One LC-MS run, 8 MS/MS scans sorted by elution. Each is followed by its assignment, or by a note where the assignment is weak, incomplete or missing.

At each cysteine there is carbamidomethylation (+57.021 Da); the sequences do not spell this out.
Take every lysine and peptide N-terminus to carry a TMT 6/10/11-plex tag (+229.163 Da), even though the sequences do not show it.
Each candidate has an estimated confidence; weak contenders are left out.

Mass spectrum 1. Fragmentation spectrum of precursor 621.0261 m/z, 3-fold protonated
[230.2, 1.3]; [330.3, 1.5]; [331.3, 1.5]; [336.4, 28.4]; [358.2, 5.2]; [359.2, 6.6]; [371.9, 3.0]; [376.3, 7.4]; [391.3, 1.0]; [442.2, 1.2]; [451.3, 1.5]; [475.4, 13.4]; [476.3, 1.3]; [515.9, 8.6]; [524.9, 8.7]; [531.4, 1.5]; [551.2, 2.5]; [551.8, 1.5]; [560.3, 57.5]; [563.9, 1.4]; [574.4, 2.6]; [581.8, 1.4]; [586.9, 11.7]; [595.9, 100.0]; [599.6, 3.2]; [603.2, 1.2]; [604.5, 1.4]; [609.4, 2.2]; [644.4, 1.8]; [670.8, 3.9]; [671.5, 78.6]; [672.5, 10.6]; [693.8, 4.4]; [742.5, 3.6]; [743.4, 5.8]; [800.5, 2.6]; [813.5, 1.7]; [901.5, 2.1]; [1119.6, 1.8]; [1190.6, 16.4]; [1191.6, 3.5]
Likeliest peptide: TVNQQTM(ox)AAPVVK, almost certain, 99%
Calculated monoisotopic mass: 1860.0545 Da | Explained intensity: 67% | Cleavages seen: 9 of 12 | Protein: Protein PRRC2C (PRRC2C, Q9Y520) | Protein positions: 1121-1133
Annotation: 331.3 b1, 336.4 y4^2+, 358.2 y1-18, 359.2 y1-17, 371.9 y5^2+, 376.3 y1, 475.4 y2, 476.3 y2 isotope, 515.9 b7-18^2+, 524.9 b7^2+, 551.2 b8-18^2+, 560.3 b8^2+, 574.4 y3, 586.9 b9-18^2+ or y9-17^2+, 671.5 y4, 693.8 b11^2+, 742.5 y5, 743.4 b12^2+, 800.5 b5, 813.5 y6, 901.5 b6, 1119.6 b8, 1190.6 b9, 1191.6 b9 isotope

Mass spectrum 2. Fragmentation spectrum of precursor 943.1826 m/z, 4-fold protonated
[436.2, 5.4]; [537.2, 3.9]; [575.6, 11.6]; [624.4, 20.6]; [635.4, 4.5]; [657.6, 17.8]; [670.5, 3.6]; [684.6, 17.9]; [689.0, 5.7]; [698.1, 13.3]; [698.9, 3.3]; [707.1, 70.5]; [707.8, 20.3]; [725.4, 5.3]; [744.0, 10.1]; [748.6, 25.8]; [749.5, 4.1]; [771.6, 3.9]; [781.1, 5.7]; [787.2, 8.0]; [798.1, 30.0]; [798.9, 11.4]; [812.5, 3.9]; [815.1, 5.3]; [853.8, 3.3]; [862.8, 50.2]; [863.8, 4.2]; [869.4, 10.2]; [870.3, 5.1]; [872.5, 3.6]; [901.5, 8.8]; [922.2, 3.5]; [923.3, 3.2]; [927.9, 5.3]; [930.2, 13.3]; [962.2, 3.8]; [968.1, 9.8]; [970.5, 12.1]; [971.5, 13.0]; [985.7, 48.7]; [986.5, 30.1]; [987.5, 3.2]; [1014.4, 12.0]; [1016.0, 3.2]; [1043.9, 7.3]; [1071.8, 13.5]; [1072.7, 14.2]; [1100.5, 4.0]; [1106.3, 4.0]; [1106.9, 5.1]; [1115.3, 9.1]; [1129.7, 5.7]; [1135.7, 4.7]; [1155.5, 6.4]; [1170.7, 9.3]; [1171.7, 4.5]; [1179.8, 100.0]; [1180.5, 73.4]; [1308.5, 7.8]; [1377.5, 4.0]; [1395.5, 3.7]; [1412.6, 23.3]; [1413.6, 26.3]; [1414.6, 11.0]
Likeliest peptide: SEQSHVEQGGVQVEFVGDSEPCGQTGSTSTSSSR, almost certain, 99%
Calculated monoisotopic mass: 3768.6972 Da | Explained intensity: 52% | Cleavages seen: 16 of 33 | Protein: MORC family CW-type zinc finger protein 3 (MORC3, Q14149) | Protein positions: 598-631
Annotation: 436.2 y4, 537.2 y5, 684.6 b11^2+, 707.1 y14^2+, 725.4 y7, 748.6 b12^2+, 798.1 b13^2+, 812.5 y8, 862.8 b14^2+, 869.4 y9, 870.3 y9 isotope, 872.5 y17^2+, 970.5 y10, 985.7 b16^2+, 1014.4 b17^2+, 1071.8 b18^2+, 1115.3 b19^2+, 1155.5 y12, 1170.7 b20-18^2+, 1179.8 b20^2+, 1412.6 y14

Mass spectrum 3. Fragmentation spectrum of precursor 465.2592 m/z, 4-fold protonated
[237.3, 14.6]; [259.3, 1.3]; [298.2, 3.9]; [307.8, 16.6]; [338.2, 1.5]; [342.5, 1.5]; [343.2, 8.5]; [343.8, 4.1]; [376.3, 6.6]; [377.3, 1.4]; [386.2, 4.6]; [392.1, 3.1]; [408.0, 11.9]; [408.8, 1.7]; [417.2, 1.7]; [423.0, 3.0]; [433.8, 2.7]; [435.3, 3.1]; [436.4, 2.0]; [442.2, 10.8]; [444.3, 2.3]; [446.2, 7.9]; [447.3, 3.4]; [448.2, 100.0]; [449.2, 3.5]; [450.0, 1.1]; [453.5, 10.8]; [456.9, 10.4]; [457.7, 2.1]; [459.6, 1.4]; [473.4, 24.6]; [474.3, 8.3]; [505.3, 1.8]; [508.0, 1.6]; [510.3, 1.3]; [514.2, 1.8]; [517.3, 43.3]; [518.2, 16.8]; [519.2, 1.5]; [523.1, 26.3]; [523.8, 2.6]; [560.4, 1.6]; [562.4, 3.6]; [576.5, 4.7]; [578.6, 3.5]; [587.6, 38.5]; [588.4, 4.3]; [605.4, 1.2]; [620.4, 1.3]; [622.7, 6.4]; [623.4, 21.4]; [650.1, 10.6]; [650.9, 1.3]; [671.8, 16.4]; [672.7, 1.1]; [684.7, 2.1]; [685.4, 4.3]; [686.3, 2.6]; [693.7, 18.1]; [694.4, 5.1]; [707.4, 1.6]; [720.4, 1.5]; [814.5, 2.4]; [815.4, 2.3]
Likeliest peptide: SEAPAEVTHFSPK, almost certain, 99%
Calculated monoisotopic mass: 1857.0038 Da | Explained intensity: 70% | Cleavages seen: 9 of 12 | Protein: Tetratricopeptide repeat protein 33 (TTC33, Q6PID6) | Protein positions: 187-199
Annotation: 237.3 y2^2+, 307.8 b4^2+, 376.3 y1, 377.3 y1 isotope, 408.0 b6^2+, 446.2 b2, 448.2 y10^3+ or b7-18^2+, 473.4 y2, 474.3 y2 isotope, 517.3 b3, 518.2 b3 isotope, 523.1 y7^2+, 576.5 b9^2+, 587.6 y8^2+, 650.1 b10^2+, 671.8 y10^2+, 685.4 b5, 693.7 b11^2+, 814.5 b6

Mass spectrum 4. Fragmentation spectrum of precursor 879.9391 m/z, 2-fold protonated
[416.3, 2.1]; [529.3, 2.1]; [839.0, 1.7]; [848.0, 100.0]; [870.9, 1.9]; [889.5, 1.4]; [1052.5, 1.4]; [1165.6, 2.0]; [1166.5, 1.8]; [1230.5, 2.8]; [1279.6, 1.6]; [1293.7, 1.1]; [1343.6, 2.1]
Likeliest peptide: WISSGEYIQM(ox)SGR, highly likely, 90%
Calculated monoisotopic mass: 1757.8610 Da | Explained intensity: 14% | Cleavages seen: 6 of 12 | Protein: Exosome RNA helicase MTR4 (MTREX, P42285) | Protein positions: 511-523
Annotation: 416.3 b1, 529.3 b2, 889.5 b6, 1052.5 b7, 1165.6 b8, 1166.5 b8 isotope, 1230.5 y11, 1293.7 b9, 1343.6 y12

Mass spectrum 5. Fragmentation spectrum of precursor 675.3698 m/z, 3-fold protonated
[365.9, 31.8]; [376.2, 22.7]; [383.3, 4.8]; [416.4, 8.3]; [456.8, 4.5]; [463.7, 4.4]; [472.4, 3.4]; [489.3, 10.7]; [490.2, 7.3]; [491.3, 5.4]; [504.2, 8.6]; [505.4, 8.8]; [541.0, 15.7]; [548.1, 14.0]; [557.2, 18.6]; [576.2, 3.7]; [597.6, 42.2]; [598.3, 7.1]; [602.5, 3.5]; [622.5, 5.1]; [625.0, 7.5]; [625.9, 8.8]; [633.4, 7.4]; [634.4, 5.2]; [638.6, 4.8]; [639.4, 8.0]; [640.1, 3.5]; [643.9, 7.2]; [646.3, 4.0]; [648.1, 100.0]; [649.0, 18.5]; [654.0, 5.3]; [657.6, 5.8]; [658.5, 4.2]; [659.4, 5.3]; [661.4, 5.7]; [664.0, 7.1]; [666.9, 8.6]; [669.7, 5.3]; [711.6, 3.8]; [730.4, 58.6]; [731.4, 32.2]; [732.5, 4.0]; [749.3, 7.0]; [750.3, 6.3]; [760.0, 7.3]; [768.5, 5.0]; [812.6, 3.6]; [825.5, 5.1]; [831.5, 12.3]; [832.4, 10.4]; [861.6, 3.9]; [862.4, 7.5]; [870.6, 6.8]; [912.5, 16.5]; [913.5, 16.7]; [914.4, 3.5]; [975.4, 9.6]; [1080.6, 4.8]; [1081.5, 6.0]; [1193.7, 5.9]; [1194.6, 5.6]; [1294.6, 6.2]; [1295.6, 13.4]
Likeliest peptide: MPYQYPALTPEQK, almost certain, 99%
Calculated monoisotopic mass: 2023.0854 Da | Explained intensity: 58% | Cleavages seen: 9 of 12 | Protein: Fructose-bisphosphate aldolase A (ALDOA, P04075) | Protein positions: 1-13
Annotation: 365.9 y4^2+, 376.2 y1, 416.4 y5^2+, 504.2 y2, 505.4 b6^2+, 541.0 b7^2+, 557.2 y8^2+, 597.6 b8^2+, 633.4 y3, 648.1 b9^2+, 730.4 y4, 731.4 y4 isotope, 749.3 b4, 831.5 y5, 912.5 b5, 1080.6 b7, 1193.7 b8, 1194.6 b8 isotope, 1294.6 b9

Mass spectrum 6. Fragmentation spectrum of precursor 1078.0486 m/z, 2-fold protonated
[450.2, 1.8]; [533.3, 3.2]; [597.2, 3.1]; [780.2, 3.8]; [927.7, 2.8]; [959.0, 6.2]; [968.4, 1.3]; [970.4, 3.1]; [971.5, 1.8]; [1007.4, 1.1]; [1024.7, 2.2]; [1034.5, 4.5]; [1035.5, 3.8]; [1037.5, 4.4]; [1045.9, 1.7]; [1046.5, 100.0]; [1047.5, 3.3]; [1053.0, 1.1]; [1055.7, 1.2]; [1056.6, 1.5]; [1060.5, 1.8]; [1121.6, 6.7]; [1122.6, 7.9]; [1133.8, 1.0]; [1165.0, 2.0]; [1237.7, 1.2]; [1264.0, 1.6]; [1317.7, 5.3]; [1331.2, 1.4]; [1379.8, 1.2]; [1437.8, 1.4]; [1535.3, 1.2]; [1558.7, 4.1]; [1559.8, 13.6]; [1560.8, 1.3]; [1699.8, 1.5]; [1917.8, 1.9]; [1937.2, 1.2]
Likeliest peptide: YGM(ox)PPQDAFTTQWLVR, about even, 60%
Annotation: 597.2 b3, 780.2 y13^2+, 1034.5 b7, 1121.6 y9, 1558.7 y13

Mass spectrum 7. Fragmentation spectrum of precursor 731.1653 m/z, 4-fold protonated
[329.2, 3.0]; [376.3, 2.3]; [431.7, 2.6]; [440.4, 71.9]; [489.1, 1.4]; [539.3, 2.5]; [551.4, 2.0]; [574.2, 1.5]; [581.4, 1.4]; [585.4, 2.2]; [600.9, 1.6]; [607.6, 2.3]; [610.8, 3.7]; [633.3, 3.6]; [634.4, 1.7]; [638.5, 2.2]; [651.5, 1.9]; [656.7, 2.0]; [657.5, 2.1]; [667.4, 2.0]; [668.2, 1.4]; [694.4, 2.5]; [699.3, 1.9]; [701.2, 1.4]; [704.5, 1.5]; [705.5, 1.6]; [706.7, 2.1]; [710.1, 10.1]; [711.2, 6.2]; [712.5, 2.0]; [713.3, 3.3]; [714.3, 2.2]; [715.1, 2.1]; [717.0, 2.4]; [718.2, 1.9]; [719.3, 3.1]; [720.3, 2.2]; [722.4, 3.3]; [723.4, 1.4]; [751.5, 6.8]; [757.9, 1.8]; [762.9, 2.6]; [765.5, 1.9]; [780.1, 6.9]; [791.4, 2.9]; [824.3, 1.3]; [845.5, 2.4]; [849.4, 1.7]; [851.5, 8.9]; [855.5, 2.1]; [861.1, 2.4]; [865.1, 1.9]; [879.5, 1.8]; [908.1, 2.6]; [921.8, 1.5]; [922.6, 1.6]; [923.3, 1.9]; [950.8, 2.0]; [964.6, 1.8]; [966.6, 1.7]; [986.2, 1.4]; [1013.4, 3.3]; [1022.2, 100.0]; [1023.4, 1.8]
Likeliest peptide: QQVFIMAATNRPDIIDPAILRPGR, highly likely, 90%
Calculated monoisotopic mass: 2920.6272 Da | Explained intensity: 59% | Cleavages seen: 7 of 23 | Protein: Nuclear valosin-containing protein-like (NVL, O15381) | Protein positions: 716-739
Annotation: 329.2 y3, 440.4 y8^2+, 585.4 b3, 694.4 y6-17, 717.0 y13^2+, 845.5 b5, 851.5 b13^2+, 908.1 b14^2+, 1022.2 b16^2+

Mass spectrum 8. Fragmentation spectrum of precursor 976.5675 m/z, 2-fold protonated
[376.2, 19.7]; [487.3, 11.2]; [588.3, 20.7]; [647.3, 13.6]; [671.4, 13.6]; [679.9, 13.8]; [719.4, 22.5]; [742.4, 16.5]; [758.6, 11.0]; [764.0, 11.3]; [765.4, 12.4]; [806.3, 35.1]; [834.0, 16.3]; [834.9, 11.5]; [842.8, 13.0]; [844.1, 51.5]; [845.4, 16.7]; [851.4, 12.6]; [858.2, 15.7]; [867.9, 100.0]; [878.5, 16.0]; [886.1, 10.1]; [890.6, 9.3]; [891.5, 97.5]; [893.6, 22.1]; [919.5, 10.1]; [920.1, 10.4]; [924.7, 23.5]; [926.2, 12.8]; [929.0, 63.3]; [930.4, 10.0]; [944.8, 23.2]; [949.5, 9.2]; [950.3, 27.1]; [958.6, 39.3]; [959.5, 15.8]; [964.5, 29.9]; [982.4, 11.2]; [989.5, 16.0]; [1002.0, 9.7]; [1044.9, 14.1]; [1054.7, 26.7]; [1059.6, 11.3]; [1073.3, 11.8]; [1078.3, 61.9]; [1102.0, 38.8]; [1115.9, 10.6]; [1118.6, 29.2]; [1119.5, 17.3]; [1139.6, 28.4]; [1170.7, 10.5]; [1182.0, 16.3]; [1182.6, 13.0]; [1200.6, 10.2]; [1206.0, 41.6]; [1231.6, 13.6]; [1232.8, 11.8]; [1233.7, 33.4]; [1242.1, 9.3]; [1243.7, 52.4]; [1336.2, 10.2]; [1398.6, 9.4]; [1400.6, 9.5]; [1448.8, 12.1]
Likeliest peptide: NLFDNLIEFLQK, highly likely, 90%
Calculated monoisotopic mass: 1951.1184 Da | Explained intensity: 11% | Cleavages seen: 4 of 11 | Protein: Origin recognition complex subunit 3 (ORC3, Q9UBD5) | Protein positions: 68-79
Annotation: 376.2 y1, 487.3 y2-17, 719.4 b4, 893.6 y5, 989.5 y6-17, 1059.6 b7, 1233.7 y8, 1448.8 b10

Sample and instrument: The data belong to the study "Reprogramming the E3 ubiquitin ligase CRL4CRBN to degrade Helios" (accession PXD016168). Origin (species): Homo sapiens. Experimental condition: run type: fraction series; strain: Jurkat; material: cells; health: T-cell acute lymphoblastic leukemia cell line; time: 4 hours; tmt channels: vehicle (DMSO) x3, ALV1 1 µM, ALV2 1 µM; fraction: 2. Peptides were produced with trypsin as the protease. These are CID spectra acquired on Orbitrap Fusion Lumos. Fragments were measured at unit resolution, so match them within 0.5 m/z.